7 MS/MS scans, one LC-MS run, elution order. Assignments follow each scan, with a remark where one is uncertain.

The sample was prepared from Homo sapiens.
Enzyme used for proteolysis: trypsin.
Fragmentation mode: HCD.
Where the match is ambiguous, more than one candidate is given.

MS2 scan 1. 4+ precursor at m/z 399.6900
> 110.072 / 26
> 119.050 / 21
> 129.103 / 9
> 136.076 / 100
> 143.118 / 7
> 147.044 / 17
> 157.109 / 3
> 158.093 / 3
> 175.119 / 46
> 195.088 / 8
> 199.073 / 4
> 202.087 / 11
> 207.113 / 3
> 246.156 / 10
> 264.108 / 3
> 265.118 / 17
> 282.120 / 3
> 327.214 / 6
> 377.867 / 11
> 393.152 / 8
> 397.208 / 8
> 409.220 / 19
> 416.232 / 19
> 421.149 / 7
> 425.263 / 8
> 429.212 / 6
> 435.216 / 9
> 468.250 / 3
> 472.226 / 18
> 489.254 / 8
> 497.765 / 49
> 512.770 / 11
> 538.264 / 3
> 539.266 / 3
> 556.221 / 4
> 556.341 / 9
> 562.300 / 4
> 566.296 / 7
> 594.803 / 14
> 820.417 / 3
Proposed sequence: YEN(deam)GHYSYRIHR [0.99]
Chemical formula: C71H98N22O21
Share of listed intensity explained: 63%
Backbone bonds with an ion: 7 of 11
Organism: Homo sapiens
Peak identities: 136.076: Imm-Y, 497.765: y7++, 175.119: y1, 110.072: Imm-H, 416.232: y6++, 265.118: a2, 594.803: y9++, 377.867: y8+++, 435.216: y10+++, 425.263: y3, 195.088: internal GH, 489.254: y7-NH3++, 566.296: y8++, 157.109: y1-H2O, 158.093: y1-NH3

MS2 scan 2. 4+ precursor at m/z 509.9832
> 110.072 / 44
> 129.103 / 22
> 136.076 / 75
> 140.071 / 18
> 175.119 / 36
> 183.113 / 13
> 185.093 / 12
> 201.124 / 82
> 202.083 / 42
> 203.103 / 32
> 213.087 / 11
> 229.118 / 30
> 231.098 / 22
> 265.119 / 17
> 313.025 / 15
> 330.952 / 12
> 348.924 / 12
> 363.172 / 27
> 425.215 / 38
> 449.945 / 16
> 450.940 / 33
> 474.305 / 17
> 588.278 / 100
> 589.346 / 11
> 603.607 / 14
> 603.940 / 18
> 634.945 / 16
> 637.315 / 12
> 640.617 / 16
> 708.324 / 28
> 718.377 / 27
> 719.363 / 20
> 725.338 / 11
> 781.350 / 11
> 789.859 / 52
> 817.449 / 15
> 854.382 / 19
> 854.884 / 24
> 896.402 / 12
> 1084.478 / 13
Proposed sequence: VETEYARYENGHYSYR [0.99]
Chemical formula: C90H125N25O30
Share of listed intensity explained: 66%
Backbone bonds with an ion: 9 of 15
Organism: Homo sapiens
Peak identities: 588.278: y4, 201.124: a2, 136.076: Imm-Y, 789.859: y12++, 110.072: Imm-H, 425.215: y3, 175.119: y1, 203.103: internal ET-CO, 229.118: b2, 708.324: y11++, 363.172: y5++, 854.884: y13++ 13C, 231.098: internal ET, 854.382: y13++, 603.940: y14+++ 13C, 603.607: y14+++, 896.402: y7, 213.087: internal ET-H2O, 781.350: y12-NH3++, 725.338: y5

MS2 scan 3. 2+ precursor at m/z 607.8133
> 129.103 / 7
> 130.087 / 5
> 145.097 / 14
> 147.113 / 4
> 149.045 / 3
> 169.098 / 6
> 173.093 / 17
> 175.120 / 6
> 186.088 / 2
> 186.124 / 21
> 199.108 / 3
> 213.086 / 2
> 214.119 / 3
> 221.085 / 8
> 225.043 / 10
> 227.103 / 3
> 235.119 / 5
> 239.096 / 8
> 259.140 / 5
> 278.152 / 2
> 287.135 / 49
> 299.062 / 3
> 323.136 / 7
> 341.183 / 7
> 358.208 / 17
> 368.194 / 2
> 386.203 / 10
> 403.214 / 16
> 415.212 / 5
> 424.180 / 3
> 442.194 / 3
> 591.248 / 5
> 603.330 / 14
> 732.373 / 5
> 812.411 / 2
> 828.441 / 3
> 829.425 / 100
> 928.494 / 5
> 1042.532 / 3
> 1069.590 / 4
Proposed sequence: TANVPQ(deam)TVPMR [0.99]
Chemical formula: C51H87N15O17S
Share of listed intensity explained: 76%
Backbone bonds with an ion: 7 of 10
Organism: Homo sapiens
Peak identities: 829.425: y7, 287.135: b3, 186.124: internal NV-CO, 173.093: b2, 358.208: a4, 403.214: y3, 145.097: a2, 603.330: y5, 386.203: b4, 175.120: y1, 928.494: y8, 732.373: y6, 415.212: y7++, 259.140: a3, 199.108: internal PQ(deam)-CO, 214.119: internal NV, 227.103: internal PQ(deam), 1042.532: y9, 186.088: internal AN, 812.411: b8, 368.194: b4-H2O

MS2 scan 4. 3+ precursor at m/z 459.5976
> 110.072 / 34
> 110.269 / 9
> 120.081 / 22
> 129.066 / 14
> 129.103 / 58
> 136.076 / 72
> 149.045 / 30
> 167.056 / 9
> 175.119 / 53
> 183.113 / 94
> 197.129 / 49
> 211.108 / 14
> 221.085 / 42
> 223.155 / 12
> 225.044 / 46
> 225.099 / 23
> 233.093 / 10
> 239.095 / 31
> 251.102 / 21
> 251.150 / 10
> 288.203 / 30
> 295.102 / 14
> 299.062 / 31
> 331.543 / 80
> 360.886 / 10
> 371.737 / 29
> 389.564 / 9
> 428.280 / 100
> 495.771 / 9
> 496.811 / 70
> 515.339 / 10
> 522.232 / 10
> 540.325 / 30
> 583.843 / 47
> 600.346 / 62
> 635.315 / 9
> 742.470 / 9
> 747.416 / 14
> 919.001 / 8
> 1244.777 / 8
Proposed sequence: (pyro)-QVSSHIQVLARR [0.99]
Chemical formula: C59H101N21O17
Share of listed intensity explained: 45%
Backbone bonds with an ion: 7 of 11
Peak identities: 428.280: y7++, 183.113: a2, 496.811: y8++, 175.119: y1, 583.843: y10++, 110.072: Imm-H, 540.325: y9++, 371.737: y6++, 225.099: internal SH, 211.108: b2, 223.155: internal HI-CO, 251.150: internal HI, 522.232: b5, 515.339: y4, 742.470: y6, 389.564: y10+++, 635.315: b6

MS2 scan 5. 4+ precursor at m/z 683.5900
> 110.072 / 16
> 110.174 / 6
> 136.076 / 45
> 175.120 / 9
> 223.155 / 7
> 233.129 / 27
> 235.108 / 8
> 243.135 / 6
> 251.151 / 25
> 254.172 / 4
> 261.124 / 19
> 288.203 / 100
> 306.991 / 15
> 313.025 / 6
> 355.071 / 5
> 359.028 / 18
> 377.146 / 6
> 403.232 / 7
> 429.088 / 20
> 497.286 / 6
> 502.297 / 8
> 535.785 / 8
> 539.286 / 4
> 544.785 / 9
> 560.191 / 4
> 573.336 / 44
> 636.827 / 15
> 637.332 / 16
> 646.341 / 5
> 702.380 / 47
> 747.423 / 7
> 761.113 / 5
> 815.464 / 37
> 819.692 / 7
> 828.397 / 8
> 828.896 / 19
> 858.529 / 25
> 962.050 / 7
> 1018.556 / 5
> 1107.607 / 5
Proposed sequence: HLFVHIGQ(deam)SSPSYSDPYLEAVDIR [0.85]
Chemical formula: C124H183N31O39
Share of listed intensity explained: 67%
Backbone bonds with an ion: 11 of 23
Organism: Homo sapiens
Peak identities: 288.203: y2, 702.380: y6, 136.076: Imm-Y, 573.336: y5, 815.464: y7, 233.129: internal PY-CO, 251.151: b2, 261.124: internal PY, 828.896: b15++, 110.072: Imm-H, 175.120: y1, 502.297: y4, 223.155: a2, 747.423: b6, 403.232: y3, 243.135: y4-NH3++, 497.286: b4

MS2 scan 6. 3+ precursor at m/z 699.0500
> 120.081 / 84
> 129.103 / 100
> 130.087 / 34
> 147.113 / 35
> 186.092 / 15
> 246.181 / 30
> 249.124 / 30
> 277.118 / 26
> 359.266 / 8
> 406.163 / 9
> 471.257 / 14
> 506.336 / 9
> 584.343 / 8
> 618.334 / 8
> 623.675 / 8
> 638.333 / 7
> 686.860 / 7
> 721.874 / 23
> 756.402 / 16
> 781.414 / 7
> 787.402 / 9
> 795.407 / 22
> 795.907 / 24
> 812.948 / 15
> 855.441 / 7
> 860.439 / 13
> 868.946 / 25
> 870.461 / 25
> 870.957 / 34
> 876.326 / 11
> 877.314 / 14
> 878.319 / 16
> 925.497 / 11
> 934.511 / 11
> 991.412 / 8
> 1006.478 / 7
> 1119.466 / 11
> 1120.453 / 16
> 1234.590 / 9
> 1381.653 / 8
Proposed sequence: GGLKDLFERGPSNAFFLVK [0.99]
Chemical formula: C98H151N25O26
Share of listed intensity explained: 74%
Backbone bonds with an ion: 9 of 18
Organism: Homo sapiens
Peak identities: 129.103: y1-H2O, 120.081: Imm-F, 147.113: y1, 130.087: y1-NH3, 870.957: y15++ 13C, 249.124: internal FE-CO, 246.181: y2, 277.118: internal FE, 870.461: y15++, 868.946: b16++, 795.907: b15++ 13C, 721.874: b14++, 795.407: b15++, 756.402: y13++, 812.948: y14++, 471.257: b5, 934.511: y16++, 506.336: y4, 584.343: b6, 359.266: y3

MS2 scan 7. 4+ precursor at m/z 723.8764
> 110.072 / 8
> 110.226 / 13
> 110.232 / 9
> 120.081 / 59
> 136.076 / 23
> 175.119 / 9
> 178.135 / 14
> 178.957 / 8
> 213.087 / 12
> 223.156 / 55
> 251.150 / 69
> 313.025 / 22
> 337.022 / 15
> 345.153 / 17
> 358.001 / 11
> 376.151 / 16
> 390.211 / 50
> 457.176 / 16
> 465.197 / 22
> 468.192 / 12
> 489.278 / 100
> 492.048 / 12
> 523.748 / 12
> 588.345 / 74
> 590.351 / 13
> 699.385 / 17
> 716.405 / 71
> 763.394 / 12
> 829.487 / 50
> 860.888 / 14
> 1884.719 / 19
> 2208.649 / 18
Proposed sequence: HLPEKYMM(ox)NSVLENFTILQVVTNR [0.50] or HLPEKYM(ox)MNSVLENFTILQVVTNR [0.40]
Too few site-determining ions to place the modification firmly.
Organism: Homo sapiens
Peak identities (first sequence): 489.278: y4, 588.345: y5, 716.405: y6, 251.150: b2, 120.081: Imm-F, 223.156: a2, 829.487: y7, 390.211: y3, 136.076: Imm-Y, 523.748: b8++, 175.119: y1, 110.072: Imm-H